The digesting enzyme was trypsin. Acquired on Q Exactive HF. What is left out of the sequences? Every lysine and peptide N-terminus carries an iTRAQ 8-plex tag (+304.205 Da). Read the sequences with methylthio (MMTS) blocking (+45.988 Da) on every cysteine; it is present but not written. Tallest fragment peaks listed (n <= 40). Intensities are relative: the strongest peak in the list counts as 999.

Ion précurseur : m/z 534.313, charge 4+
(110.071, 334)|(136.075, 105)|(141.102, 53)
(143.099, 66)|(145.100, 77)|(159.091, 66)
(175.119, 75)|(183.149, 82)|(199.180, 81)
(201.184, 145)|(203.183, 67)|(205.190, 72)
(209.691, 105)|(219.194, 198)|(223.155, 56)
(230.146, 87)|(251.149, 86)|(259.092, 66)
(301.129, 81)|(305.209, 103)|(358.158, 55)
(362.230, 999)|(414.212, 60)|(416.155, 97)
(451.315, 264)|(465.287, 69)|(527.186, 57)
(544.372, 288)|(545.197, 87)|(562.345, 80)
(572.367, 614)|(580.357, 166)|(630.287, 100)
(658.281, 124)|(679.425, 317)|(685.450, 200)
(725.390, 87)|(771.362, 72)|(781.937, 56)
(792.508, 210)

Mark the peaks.
451.315 → y1
580.357 → y2
679.425 → y3
792.508 → y4
465.287 → y5(2+)
725.390 → y9(2+)
781.937 → y10(2+)
362.230 → b1
572.367 → b3
685.450 → b4
562.345 → y2-18
544.372 → a3
223.155 → internal HL-28
251.149 → internal HL
301.129 → internal YH
358.158 → internal LED
414.212 → internal YHL
416.155 → internal DYH
545.197 → internal EDYH
110.071 → H immonium
136.075 → Y immonium
305.209 → intact tag

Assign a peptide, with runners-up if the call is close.
GPILLEDYHLVEK [0.99]